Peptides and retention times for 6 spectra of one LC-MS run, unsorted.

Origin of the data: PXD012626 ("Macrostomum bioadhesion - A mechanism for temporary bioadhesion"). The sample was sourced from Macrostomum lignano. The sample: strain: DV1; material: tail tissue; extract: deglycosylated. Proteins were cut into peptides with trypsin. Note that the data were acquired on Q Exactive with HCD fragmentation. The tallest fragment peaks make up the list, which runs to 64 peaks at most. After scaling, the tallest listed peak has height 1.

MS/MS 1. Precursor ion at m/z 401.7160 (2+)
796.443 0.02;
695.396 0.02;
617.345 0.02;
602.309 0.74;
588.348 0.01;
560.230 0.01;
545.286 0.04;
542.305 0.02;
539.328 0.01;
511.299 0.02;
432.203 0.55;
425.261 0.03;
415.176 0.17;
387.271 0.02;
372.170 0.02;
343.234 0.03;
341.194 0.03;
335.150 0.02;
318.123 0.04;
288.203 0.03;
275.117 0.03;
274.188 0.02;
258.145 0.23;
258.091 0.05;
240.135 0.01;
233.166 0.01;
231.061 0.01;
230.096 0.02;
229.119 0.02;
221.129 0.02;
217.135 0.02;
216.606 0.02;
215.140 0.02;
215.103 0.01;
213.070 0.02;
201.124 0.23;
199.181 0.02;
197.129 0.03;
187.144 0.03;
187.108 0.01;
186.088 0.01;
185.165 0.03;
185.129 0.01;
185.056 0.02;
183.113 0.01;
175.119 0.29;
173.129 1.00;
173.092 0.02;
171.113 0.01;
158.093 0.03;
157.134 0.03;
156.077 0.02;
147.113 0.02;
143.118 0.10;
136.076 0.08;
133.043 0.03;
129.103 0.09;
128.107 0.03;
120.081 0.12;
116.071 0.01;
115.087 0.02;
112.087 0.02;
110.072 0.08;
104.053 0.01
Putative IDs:
1) SLGIPC(+57.02)R	98%
Assigned peaks:
112.09	imm(R-NH3)
133.04	imm(C(cam))
143.12	int(LG-CO)
158.09	y1-NH3
171.11	int(LG)
173.13	a2
175.12	y1
183.11	b2-H2O
201.12	b2
230.10	int(PC(+57.02)-CO)
240.14	b3-H2O
258.09	int(PC(+57.02))
258.15	b3
318.12	y2-NH3
335.15	y2
415.18	y3-NH3
432.20	y3
545.29	y4
602.31	y5
Eluted at 28.8 min

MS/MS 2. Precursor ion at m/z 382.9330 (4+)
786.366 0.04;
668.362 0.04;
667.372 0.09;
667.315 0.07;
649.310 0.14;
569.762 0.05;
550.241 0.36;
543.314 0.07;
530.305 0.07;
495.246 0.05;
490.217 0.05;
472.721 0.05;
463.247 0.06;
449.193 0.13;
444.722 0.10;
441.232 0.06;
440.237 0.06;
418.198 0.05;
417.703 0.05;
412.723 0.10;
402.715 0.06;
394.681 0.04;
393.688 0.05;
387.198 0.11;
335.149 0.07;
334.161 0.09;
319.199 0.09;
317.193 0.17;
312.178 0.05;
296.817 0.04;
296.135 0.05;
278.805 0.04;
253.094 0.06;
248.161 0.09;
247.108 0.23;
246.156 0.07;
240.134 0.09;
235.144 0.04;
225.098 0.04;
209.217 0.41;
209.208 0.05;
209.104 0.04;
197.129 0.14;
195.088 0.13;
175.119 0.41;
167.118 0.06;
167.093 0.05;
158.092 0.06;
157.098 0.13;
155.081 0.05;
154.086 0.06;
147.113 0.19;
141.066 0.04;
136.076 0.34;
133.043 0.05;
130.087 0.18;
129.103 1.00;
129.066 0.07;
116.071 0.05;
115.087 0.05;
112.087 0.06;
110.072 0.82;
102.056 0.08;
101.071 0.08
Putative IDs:
1) QYVGHSAHVTNC(+57.02)R	99%
Assigned peaks:
101.07	a1
110.07	imm(H)
112.09	imm(R-NH3)
133.04	imm(C(cam))
136.08	imm(Y)
158.09	y1-NH3
175.12	y1
225.10	y3 2+
296.14	int(HSA)
335.15	y2
393.69	y6 2+
449.19	y3
472.72	y8 2+
550.24	y4
569.76	y10 2+
649.31	y5
786.37	y6
Eluted at 16.1 min

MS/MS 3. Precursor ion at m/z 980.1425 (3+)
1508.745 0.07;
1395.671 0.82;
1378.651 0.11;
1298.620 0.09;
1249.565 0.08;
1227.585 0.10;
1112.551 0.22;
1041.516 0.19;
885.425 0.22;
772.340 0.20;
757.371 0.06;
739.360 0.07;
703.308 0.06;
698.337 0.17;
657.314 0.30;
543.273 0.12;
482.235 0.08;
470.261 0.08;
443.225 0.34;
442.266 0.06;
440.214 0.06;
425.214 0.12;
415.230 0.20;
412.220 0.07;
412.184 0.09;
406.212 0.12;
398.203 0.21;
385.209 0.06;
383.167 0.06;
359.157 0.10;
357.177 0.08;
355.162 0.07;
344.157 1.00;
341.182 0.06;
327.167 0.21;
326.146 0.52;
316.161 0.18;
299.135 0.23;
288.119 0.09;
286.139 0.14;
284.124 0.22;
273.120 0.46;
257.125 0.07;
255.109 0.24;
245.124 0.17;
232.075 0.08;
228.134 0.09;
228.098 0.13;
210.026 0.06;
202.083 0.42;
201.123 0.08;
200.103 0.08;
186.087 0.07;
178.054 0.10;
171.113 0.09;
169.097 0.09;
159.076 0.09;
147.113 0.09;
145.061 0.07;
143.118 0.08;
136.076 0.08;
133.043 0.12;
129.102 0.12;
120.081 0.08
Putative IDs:
1) SGGAAVGLDLATGEAC(+57.02)LPADAGVLDNHC(+57.02)VK	99%
Assigned peaks:
129.10	y1-H2O
133.04	imm(C(cam))
143.12	int(AV-CO)
145.06	b2
147.11	y1
159.08	int(TG)
169.10	int(PA)
171.11	int(AV)
186.09	int(GGA)
200.10	int(GAA)
202.08	b3
228.13	int(AVG)
232.08	int(AC(+57.02))
245.12	a4
255.11	b4-H2O
257.13	int(GGAA)
273.12	b4
284.12	int(PAD)
286.14	int(GLD)
288.12	int(TGE)
316.16	a5
326.15	b5-H2O
344.16	b5
355.16	int(PADA)
359.16	int(ATGE)
385.21	int(VGLD)
406.21	y3
412.18	int(PADAG)
415.23	a6
425.21	b6-H2O
443.23	b6
482.24	b7-H2O
543.27	y4
657.31	y5
698.34	y13 2+
772.34	y6
885.43	y7
1041.52	y9
1112.55	y10
1227.59	y11
1298.62	y12
1378.65	y13-NH3
1395.67	y13
1508.75	y14
Eluted at 47.7 min

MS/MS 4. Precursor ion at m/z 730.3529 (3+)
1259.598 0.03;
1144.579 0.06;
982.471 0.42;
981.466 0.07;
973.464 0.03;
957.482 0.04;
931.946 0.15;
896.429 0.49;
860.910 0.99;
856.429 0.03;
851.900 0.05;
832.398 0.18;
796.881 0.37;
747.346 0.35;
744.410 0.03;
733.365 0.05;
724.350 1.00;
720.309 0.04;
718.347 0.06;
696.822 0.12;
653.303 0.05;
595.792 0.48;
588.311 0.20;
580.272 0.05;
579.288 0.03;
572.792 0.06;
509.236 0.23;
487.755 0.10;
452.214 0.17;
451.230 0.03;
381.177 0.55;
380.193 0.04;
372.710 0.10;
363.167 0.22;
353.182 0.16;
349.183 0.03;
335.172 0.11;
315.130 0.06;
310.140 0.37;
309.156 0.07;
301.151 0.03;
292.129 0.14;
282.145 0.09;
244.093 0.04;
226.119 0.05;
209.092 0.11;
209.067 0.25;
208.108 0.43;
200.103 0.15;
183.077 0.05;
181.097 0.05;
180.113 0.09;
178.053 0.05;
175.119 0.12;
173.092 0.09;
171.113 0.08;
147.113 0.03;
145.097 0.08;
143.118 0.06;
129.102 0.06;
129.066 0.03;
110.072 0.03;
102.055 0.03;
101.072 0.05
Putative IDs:
1) QPTAAGAVTSDSETERPAASSR	99%
Assigned peaks:
101.07	a1
102.06	imm(E)
129.07	int(AG)
143.12	int(AV-CO)
145.10	int(TA-CO)
171.11	int(AV)
173.09	int(TA)
175.12	y1
200.10	int(AAG)
208.11	b2-H2O
209.09	b2-NH3
226.12	b2
301.15	int(TAAG)
309.16	b3-H2O
310.14	b3-NH3
349.18	y3
372.71	y7 2+
380.19	b4-H2O
381.18	b4-NH3
451.23	b5-H2O
452.21	b5-NH3
487.76	y9 2+
509.24	b6-NH3
579.29	b7-H2O
580.27	b7-NH3
588.31	y6
595.79	y11 2+
653.30	y12 2+
696.82	y13 2+
724.35	p-H2O 3+
744.41	y7
747.35	y14 2+
796.88	y15 2+
832.40	y16 2+
851.90	y17-H2O 2+
856.43	y8-NH3
860.91	y17 2+
896.43	y18 2+
931.95	y19 2+
957.48	y9-NH3
973.46	y20-H2O 2+
981.47	b11-H2O
982.47	y20 2+
Eluted at 22.5 min

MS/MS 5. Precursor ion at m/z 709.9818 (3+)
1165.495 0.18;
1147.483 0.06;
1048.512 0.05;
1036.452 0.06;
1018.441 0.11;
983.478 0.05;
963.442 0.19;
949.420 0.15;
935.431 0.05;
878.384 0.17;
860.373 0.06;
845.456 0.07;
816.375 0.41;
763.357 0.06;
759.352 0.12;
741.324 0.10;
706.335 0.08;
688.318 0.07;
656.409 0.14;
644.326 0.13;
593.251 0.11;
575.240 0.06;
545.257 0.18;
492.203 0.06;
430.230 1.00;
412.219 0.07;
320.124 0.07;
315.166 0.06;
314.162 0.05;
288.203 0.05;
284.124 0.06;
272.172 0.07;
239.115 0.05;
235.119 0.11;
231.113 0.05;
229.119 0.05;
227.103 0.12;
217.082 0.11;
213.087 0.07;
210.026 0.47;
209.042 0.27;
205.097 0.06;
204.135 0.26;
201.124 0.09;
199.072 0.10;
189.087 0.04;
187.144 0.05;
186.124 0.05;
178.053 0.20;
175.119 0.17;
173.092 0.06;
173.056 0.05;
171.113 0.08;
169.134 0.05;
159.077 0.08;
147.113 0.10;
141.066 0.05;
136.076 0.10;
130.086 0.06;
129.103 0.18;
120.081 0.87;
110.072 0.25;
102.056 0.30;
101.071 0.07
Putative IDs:
1) HPPC(+57.02)TLGDASEFGDVDPEGK	99%
Assigned peaks:
102.06	imm(E)
110.07	imm(H)
120.08	imm(F)
129.10	y1-H2O
130.09	y1-NH3
141.07	int(AS-H2O)
147.11	y1
159.08	int(AS)
171.11	int(LG)
173.06	int(GD)
186.12	y2-H2O
189.09	int(SE-CO)
199.07	int(SE-H2O)
204.14	y2
205.10	int(FG)
213.09	int(DP)
217.08	int(SE)
227.10	int(PE)
235.12	b2
284.12	int(PEG)
314.16	b3-H2O
315.17	y3-H2O
320.12	int(FGD)
412.22	y4-H2O
430.23	y4
492.20	b4
545.26	y5
575.24	b5-H2O
593.25	b5
644.33	y6
688.32	b6-H2O
706.34	b6
759.35	y7
763.36	b7
816.38	y8
860.37	b8-H2O
878.38	b8
949.42	b9
963.44	y9
1018.44	b10-H2O
1036.45	b10
1147.48	b11-H2O
1165.50	b11
Eluted at 36.9 min

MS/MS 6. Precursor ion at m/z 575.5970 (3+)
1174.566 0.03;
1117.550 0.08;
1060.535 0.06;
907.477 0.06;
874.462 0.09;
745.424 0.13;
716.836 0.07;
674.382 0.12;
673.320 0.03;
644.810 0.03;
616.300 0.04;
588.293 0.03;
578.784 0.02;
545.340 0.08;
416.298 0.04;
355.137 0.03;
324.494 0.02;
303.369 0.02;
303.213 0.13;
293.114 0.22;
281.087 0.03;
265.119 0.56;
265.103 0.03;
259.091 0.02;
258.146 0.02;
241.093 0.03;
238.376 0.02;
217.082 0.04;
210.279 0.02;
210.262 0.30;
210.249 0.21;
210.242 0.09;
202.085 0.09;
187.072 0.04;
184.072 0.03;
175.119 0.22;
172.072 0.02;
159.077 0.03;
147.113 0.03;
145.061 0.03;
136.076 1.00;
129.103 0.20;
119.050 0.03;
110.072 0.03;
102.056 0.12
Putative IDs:
1) YESGGGGGGEEAEEIKR	99%
Assigned peaks:
102.06	imm(E)
136.08	imm(Y)
145.06	int(SG)
159.08	int(GE-CO)
172.07	int(GGG)
175.12	y1
187.07	int(GE)
217.08	int(ES)
259.09	int(EE)
265.12	a2
293.11	b2
303.21	y2
416.30	y3
545.34	y4
578.78	y11-H2O 2+
616.30	y12 2+
644.81	y13 2+
673.32	y14 2+
674.38	y5
716.84	y15 2+
745.42	y6
874.46	y7
1060.54	y9
1117.55	y10
1174.57	y11
Eluted at 21.0 min